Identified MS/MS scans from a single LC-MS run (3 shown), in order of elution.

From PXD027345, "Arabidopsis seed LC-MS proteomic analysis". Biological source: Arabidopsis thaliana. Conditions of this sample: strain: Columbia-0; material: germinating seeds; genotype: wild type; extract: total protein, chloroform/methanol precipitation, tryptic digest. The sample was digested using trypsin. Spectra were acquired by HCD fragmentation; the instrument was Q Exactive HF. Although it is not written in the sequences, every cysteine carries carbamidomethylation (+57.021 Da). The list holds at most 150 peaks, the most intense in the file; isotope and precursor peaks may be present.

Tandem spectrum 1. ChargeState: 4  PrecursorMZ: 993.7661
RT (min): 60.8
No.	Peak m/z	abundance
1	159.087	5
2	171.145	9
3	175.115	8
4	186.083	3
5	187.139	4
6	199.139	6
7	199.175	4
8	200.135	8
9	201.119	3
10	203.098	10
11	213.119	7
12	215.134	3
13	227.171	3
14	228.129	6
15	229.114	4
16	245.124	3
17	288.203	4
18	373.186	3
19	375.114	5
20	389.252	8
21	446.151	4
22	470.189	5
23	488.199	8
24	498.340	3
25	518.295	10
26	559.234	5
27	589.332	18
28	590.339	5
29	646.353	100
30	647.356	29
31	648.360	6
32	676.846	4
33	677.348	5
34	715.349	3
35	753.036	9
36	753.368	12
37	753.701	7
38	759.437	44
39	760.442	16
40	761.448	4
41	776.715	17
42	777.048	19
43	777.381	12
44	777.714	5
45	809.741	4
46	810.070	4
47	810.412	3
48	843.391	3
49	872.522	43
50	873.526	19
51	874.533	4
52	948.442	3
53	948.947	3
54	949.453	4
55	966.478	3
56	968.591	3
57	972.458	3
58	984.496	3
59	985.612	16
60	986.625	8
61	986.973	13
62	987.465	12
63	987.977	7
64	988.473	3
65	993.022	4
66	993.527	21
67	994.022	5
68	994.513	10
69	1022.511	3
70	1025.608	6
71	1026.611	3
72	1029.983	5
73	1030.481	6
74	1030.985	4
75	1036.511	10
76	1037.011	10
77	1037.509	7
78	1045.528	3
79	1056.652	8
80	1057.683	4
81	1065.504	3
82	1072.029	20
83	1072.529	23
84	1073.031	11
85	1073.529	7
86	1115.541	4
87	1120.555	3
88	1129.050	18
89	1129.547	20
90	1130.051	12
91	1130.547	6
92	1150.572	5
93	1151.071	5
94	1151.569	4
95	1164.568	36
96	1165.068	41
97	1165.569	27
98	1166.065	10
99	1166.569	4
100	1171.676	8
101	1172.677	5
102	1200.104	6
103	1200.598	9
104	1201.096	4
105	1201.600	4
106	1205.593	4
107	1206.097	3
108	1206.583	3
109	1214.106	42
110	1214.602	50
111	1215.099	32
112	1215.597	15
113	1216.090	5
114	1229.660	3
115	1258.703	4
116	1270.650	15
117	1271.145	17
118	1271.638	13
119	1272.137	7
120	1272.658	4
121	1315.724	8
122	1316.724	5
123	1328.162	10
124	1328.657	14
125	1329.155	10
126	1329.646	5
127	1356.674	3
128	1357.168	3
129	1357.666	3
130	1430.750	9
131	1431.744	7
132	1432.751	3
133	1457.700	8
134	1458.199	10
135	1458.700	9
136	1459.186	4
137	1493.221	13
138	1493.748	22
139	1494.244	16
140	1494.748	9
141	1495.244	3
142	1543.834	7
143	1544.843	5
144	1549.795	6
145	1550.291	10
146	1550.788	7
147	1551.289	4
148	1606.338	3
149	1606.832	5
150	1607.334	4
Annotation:
* 288.203 = y_2
* 375.114 = internal-DGSD
* 389.252 = y_3
* 518.295 = y_4
* 589.332 = y_5
* 590.339 = y_5 iso1
* 646.353 = y_6
* 647.356 = y_6 iso1
* 648.360 = y_6 iso2
* 753.036 = b_21^3
* 753.368 = b_21^3 iso1
* 753.701 = b_21^3 iso2
* 759.437 = y_7
* 760.442 = y_7 iso1
* 761.448 = y_7 iso2
* 776.715 = b_22^3
* 777.048 = b_22^3 iso1
* 777.381 = b_22^3 iso2
* 777.714 = b_22^3 iso3
* 809.741 = b_23^3
* 810.070 = b_23^3 iso1
* 872.522 = y_8
* 873.526 = y_8 iso1
* 874.533 = y_8 iso2
* 985.612 = y_9
* 986.973 = b_18^2
* 1036.511 = b_19^2
* 1037.011 = b_19^2 iso1
* 1037.509 = b_19^2 iso2
* 1056.652 = y_10
* 1072.029 = b_20^2
* 1072.529 = b_20^2 iso1
* 1073.031 = b_20^2 iso2
* 1073.529 = b_20^2 iso3
* 1129.050 = b_21^2
* 1129.547 = b_21^2 iso1
* 1130.051 = b_21^2 iso2
* 1130.547 = b_21^2 iso3
* 1164.568 = b_22^2
* 1165.068 = b_22^2 iso1
* 1165.569 = b_22^2 iso2
* 1166.065 = b_22^2 iso3
* 1171.676 = y_11
* 1172.677 = y_11 iso1
* 1205.593 = b_23-NH3^2
* 1206.097 = b_23-NH3^2 iso1
* 1214.106 = b_23^2
* 1214.602 = b_23^2 iso1
* 1215.099 = b_23^2 iso2
* 1215.597 = b_23^2 iso3
* 1258.703 = y_12
* 1270.650 = b_24^2
* 1271.145 = b_24^2 iso1
* 1271.638 = b_24^2 iso2
* 1272.137 = b_24^2 iso3
* 1315.724 = y_13
* 1316.724 = y_13 iso1
* 1328.162 = b_25^2
* 1328.657 = b_25^2 iso1
* 1329.155 = b_25^2 iso2
* 1329.646 = b_25^2 iso3
* 1356.674 = b_26^2
* 1357.168 = b_26^2 iso1
* 1357.666 = b_26^2 iso2
* 1430.750 = y_14
* 1431.744 = y_14 iso1
* 1432.751 = y_14 iso2
* 1457.700 = b_28^2
* 1458.199 = b_28^2 iso1
* 1458.700 = b_28^2 iso2
* 1493.221 = b_29^2
* 1543.834 = y_15
* 1544.843 = y_15 iso1
Matches:
#1 VVDSMTDNLRPTRAEATDVANAVLDGSDAILLGAETLR with an M+2 precursor (0.99)
Matched intensity: 71%
Precursor neutral mass: 3971.035 Da (M+2 peak)

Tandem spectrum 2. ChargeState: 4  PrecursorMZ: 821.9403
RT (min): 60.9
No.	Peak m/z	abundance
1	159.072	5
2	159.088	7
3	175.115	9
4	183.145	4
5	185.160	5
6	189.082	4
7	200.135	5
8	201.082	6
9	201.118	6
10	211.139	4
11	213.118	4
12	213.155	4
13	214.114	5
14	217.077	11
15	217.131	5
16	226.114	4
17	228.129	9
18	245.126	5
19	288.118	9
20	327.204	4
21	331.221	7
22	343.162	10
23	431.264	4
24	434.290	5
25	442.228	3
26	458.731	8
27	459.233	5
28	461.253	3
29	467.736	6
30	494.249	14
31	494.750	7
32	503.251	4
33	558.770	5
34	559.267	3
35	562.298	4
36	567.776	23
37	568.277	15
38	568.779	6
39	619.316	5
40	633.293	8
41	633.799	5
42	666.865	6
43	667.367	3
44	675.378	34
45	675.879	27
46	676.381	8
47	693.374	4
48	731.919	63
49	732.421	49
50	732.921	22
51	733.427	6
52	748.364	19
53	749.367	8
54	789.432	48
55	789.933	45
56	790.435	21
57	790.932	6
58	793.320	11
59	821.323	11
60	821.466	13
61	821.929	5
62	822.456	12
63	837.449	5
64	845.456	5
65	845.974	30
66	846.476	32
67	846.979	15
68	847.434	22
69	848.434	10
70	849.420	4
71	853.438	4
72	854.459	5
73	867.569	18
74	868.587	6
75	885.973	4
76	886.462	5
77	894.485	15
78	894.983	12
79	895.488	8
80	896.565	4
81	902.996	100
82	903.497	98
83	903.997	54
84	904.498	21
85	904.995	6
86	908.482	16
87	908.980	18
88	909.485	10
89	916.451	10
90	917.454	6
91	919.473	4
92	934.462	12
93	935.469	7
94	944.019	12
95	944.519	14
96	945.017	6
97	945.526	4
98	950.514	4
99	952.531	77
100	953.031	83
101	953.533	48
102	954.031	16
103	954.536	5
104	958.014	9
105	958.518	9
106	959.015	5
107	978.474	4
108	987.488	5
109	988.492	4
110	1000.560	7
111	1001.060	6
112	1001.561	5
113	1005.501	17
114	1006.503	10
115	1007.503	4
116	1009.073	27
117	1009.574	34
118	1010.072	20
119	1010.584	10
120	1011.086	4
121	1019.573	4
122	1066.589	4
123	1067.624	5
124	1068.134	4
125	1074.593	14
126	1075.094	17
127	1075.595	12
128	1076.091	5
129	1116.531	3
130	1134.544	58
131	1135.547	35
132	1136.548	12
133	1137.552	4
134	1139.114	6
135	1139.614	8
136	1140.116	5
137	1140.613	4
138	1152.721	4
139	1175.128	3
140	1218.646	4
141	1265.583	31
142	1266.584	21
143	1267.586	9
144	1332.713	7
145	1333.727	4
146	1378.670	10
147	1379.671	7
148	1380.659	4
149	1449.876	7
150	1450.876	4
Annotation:
* 288.118 = internal-TGE
* 327.204 = internal-LVN
* 331.221 = y_2
* 343.162 = internal-NLD
* 442.228 = internal-VNLD
* 458.731 = b_10-H2O^2
* 459.233 = b_10-H2O^2 iso1
* 461.253 = b_5
* 467.736 = b_10^2
* 494.249 = b_11-H2O^2
* 494.750 = b_11-H2O^2 iso1
* 503.251 = b_11^2
* 558.770 = b_12-H2O^2
* 559.267 = b_12-H2O^2 iso1
* 562.298 = b_6
* 567.776 = b_12^2
* 568.277 = b_12^2 iso1
* 568.779 = b_12^2 iso2
* 619.316 = b_7
* 633.293 = b_13^2
* 633.799 = b_13^2 iso1
* 666.865 = y_11-NH3^2
* 667.367 = y_11-NH3^2 iso1
* 675.378 = y_11^2
* 675.879 = y_11^2 iso1
* 676.381 = y_11^2 iso2
* 731.919 = y_12^2
* 732.421 = y_12^2 iso1
* 732.921 = y_12^2 iso2
* 733.427 = y_12^2 iso3
* 748.364 = b_8
* 749.367 = b_8 iso1
* 789.432 = y_13^2
* 789.933 = y_13^2 iso1
* 790.435 = y_13^2 iso2
* 790.932 = y_13^2 iso3
* 845.456 = y_22^3
* 845.974 = y_14^2
* 846.476 = y_14^2 iso1
* 846.979 = y_14^2 iso2
* 847.434 = b_9
* 848.434 = b_9 iso1
* 854.459 = y_7
* 894.485 = y_15-NH3^2
* 894.983 = y_15-NH3^2 iso1
* 895.488 = y_15-NH3^2 iso2
* 902.996 = y_15^2
* 903.497 = y_15^2 iso1
* 903.997 = y_15^2 iso2
* 904.498 = y_15^2 iso3
* 916.451 = b_10-H2O
* 917.454 = b_10-H2O iso1
* 934.462 = b_10
* 935.469 = b_10 iso1
* 944.019 = y_16-NH3^2
* 944.519 = y_16-NH3^2 iso1
* 945.017 = y_16-NH3^2 iso2
* 945.526 = y_16-NH3^2 iso3
* 950.514 = y_8-NH3
* 952.531 = y_16^2
* 953.031 = y_16^2 iso1
* 953.533 = y_16^2 iso2
* 954.031 = y_16^2 iso3
* 987.488 = b_11-H2O
* 988.492 = b_11-H2O iso1
* 1000.560 = y_17-NH3^2
* 1001.060 = y_17-NH3^2 iso1
* 1001.561 = y_17-NH3^2 iso2
* 1005.501 = b_11
* 1006.503 = b_11 iso1
* 1007.503 = b_11 iso2
* 1009.073 = y_17^2
* 1009.574 = y_17^2 iso1
* 1010.072 = y_17^2 iso2
* 1074.593 = y_18^2
* 1075.094 = y_18^2 iso1
* 1075.595 = y_18^2 iso2
* 1076.091 = y_18^2 iso3
* 1116.531 = b_12-H2O
* 1134.544 = b_12
* 1135.547 = b_12 iso1
* 1136.548 = b_12 iso2
* 1137.552 = b_12 iso3
* 1139.114 = y_19^2
* 1139.614 = y_19^2 iso1
* 1140.116 = y_19^2 iso2
* 1140.613 = y_19^2 iso3
* 1265.583 = b_13
* 1266.584 = b_13 iso1
* 1267.586 = b_13 iso2
* 1332.713 = y_11-NH3
* 1333.727 = y_11-NH3 iso1
* 1378.670 = b_14
* 1379.671 = b_14 iso1
Matches:
#1 KGGAFTGEVSAEMLVNLDIPWVILGHSERR with an M+3 precursor (0.99)
Matched intensity: 82%
Precursor neutral mass: 3283.732 Da (M+3 peak)

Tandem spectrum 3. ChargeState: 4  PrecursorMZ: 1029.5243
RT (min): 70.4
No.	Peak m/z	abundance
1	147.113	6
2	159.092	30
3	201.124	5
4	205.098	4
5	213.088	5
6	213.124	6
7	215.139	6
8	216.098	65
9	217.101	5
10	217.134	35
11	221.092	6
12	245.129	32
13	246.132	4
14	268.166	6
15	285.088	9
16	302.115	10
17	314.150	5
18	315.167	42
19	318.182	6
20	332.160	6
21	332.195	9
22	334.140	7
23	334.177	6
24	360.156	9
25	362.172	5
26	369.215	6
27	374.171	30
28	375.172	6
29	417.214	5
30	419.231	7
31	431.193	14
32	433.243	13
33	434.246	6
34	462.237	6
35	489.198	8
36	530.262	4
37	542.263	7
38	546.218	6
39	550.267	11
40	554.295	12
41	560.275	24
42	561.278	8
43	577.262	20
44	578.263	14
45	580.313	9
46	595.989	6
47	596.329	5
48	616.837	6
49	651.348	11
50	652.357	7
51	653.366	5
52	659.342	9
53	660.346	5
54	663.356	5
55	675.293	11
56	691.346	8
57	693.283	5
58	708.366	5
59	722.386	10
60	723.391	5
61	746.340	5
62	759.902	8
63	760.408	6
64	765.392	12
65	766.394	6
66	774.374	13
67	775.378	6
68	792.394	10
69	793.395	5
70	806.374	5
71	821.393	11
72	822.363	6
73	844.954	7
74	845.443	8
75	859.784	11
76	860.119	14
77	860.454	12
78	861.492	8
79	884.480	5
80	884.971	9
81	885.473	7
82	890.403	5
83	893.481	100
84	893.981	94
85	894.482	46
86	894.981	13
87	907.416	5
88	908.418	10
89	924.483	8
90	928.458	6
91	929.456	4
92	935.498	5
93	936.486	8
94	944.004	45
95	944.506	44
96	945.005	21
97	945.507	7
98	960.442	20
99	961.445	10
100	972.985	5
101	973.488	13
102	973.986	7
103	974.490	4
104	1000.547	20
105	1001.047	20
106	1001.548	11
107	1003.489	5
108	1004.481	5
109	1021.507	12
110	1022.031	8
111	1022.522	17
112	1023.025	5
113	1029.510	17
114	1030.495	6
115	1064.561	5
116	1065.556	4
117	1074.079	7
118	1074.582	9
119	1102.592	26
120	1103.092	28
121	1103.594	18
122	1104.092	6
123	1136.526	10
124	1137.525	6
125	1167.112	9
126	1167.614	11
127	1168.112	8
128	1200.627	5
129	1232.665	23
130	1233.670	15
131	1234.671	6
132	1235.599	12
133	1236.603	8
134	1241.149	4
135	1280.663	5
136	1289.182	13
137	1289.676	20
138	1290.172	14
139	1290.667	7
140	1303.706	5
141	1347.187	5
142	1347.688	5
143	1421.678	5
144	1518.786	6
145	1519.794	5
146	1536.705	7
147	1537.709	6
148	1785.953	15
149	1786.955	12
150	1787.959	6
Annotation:
* 147.113 = y_1
* 159.092 = W immonium
* 201.124 = y_2-NH3
* 205.098 = internal-GF
* 213.088 = internal-DP
* 215.139 = internal-LT
* 216.098 = b_2
* 217.101 = b_2 iso1
* 217.134 = internal-PF-CO
* 245.129 = internal-PF
* 246.132 = internal-PF iso1
* 268.166 = internal-PGL
* 302.115 = internal-WD
* 314.150 = internal-PFS-H2O
* 315.167 = b_3
* 318.182 = internal-GFL
* 332.160 = internal-PFS
* 332.195 = y_3
* 334.140 = internal-FEG
* 360.156 = internal-FDP
* 362.172 = internal-VFD
* 369.215 = internal-LTPG
* 374.171 = internal-PFE
* 375.172 = internal-PFE iso1
* 419.231 = internal-GFLT
* 431.193 = internal-PFEG
* 433.243 = y_4
* 434.246 = y_4 iso1
* 462.237 = b_4
* 489.198 = internal-DPFE
* 554.295 = internal-PGLTNA
* 560.275 = internal-PFSLD
* 561.278 = internal-PFSLD iso1
* 577.262 = b_5
* 578.263 = internal-PFEGF
* 580.313 = y_5
* 595.989 = y_18^3
* 596.329 = y_18^3 iso1
* 616.837 = y_12^2
* 651.348 = y_6
* 652.357 = y_6 iso1
* 653.366 = y_6 iso2
* 659.342 = internal-PFSLDV
* 660.346 = internal-PFSLDV iso1
* 691.346 = internal-PFEGFL
* 722.386 = y_7
* 723.391 = y_7 iso1
* 759.902 = y_15^2
* 760.408 = y_15^2 iso1
* 793.395 = a_7
* 821.393 = b_7
* 844.954 = y_17^2
* 859.784 = y_25^3
* 860.119 = y_25^3 iso1
* 860.454 = y_25^3 iso2
* 884.480 = y_18-H2O^2
* 884.971 = y_18-NH3^2
* 885.473 = y_18-NH3^2 iso1
* 890.403 = b_8-H2O
* 893.481 = y_18^2
* 893.981 = y_18^2 iso1
* 894.482 = y_18^2 iso2
* 894.981 = y_18^2 iso3
* 908.418 = b_8
* 935.498 = y_19-NH3^2
* 936.486 = y_9
* 944.004 = y_19^2
* 944.506 = y_19^2 iso1
* 945.005 = y_19^2 iso2
* 945.507 = y_19^2 iso3
* 1000.547 = y_20^2
* 1001.047 = y_20^2 iso1
* 1001.548 = y_20^2 iso2
* 1003.489 = b_9-H2O
* 1021.507 = b_9
* 1074.079 = y_21^2
* 1074.582 = y_21^2 iso1
* 1102.592 = y_22^2
* 1103.092 = y_22^2 iso1
* 1103.594 = y_22^2 iso2
* 1104.092 = y_22^2 iso3
* 1136.526 = b_10
* 1137.525 = b_10 iso1
* 1167.112 = y_23^2
* 1167.614 = y_23^2 iso1
* 1168.112 = y_23^2 iso2
* 1232.665 = y_12
* 1233.670 = y_12 iso1
* 1234.671 = y_12 iso2
* 1235.599 = b_11
* 1236.603 = b_11 iso1
* 1280.663 = y_25-NH3^2
* 1289.182 = y_25^2
* 1289.676 = y_25^2 iso1
* 1290.172 = y_25^2 iso2
* 1290.667 = y_25^2 iso3
* 1303.706 = y_13
* 1421.678 = b_12
* 1518.786 = y_15
* 1519.794 = y_15 iso1
* 1536.705 = b_13
* 1537.709 = b_13 iso1
* 1785.953 = y_18
* 1786.955 = y_18 iso1
* 1787.959 = y_18 iso2
Matches:
#1 TNVFDPFSLDVWDPFEGFLTPGLTNAPAKDVAAFTNAK with an M+2 precursor (0.99)
Matched intensity: 81%
Precursor neutral mass: 4114.068 Da (M+2 peak)